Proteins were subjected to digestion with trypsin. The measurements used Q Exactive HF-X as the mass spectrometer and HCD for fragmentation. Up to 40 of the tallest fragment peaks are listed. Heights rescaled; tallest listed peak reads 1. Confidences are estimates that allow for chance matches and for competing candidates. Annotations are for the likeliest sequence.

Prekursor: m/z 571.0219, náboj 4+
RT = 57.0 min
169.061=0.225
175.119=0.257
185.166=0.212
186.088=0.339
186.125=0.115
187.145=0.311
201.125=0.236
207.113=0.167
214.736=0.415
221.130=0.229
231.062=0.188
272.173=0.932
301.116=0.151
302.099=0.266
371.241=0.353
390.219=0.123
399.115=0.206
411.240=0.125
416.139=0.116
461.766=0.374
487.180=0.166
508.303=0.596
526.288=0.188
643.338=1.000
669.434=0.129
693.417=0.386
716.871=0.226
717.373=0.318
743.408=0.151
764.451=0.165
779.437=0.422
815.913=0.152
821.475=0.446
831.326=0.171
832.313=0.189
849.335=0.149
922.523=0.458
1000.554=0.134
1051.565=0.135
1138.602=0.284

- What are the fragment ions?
  b2-NH3 169.06 | y1 175.12 | b2 186.09 | y3 2+ 186.13 | DD internal 231.06 | y2 272.17 | b3 301.12 | DDA internal 302.10 | y3 371.24 | b4-NH3 399.12 | y8 2+ 411.24 | b4 416.14 | y9 2+ 461.77 | b5 487.18 | y4 508.30 | y10 2+ 526.29 | y12 2+ 643.34 | y6 693.42 | y13 2+ 716.87 | y13 2+ iso1 717.37 | y7 764.45 | y15-NH3 2+ 815.91 | y8 821.48 | b8-H2O 831.33 | b8-NH3 832.31 | b8 849.34 | y9 922.52 | y10 1051.57 | y11 1138.60

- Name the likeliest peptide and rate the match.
  ANDDAFNTFFSETGAGKHVPR
Confidence in the match: 99%